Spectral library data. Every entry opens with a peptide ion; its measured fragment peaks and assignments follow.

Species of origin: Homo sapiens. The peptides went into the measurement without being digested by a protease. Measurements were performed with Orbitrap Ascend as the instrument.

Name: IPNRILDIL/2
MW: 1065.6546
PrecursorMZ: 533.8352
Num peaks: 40
118.086 3
120.081 8
132.102 11 y1
136.076 31
149.045 2
157.134 3
187.145 3
201.124 6
203.139 6
215.139 4
217.137 3
221.085 9
237.123 7
245.186 4 y2
281.150 11
346.125 3
356.145 3
459.209 8
488.188 4
554.282 3
572.294 6
594.373 4 b5
600.268 3
612.351 3
651.252 3
655.330 6
674.281 4
707.460 4 b6
709.400 51 internal PNRILD
736.341 3
764.339 10
768.415 5
794.491 4 a7
822.484 100 b7
835.414 3
856.528 8 y7
907.575 11 a8
935.458 3
935.566 15 b8
953.579 63 y8
ID confidence: 99%

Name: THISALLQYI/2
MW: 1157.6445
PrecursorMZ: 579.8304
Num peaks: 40
119.049 6
120.081 28
129.102 6
132.102 15 y1
133.086 15
136.076 100 imm(Y)
182.081 11
184.074 11
223.108 12
239.114 19 b2
242.149 9 internal LQ
245.186 8
269.109 6
277.119 7
295.165 60 y2
352.199 16 b3
356.072 10
368.720 8 b7 2+
388.204 13
402.201 15
405.214 7 y3-H2O
412.638 8
421.224 10 b4-H2O
439.232 13 b4
458.743 26
492.256 15 b5-H2O
510.267 19 b5
515.286 18
562.238 7
566.147 6
605.340 16 b6-H2O
623.352 84 b6
715.125 8
736.439 44 b7
846.480 10 b8-H2O
864.494 87 b8
916.480 21
929.368 11
1028.562 25
1029.255 9
ID confidence: 99%

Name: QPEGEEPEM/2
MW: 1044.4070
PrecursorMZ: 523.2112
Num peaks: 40
130.050 8
133.032 42
150.058 75 y1
181.098 10
187.072 12 internal EG
199.108 21 internal PE-CO
208.108 11 b2-H2O
209.092 19 b2-NH3
227.103 52 internal PE
231.098 5 internal EE-CO
241.082 11 internal EE-H2O
259.092 8 internal EE
261.090 21 y2-H2O
283.049 14
298.104 24 internal EGE-H2O
316.114 16 internal EGE
338.135 23 b3-NH3
358.144 25 y3-H2O
376.154 40 y3
395.156 13 b4-NH3
413.166 6 internal PEGE
445.157 9 internal EGEE
496.205 9
541.224 13 b5
542.210 6 internal PEGEE
569.083 6
624.263 22
635.234 8
652.258 88 b6-H2O
653.249 30
670.269 100 b6
767.319 6 b7
816.437 5
833.410 10
834.413 30
850.361 11
860.347 6
878.353 81 b8-H2O
896.364 42 b8
931.458 27
ID confidence: 99%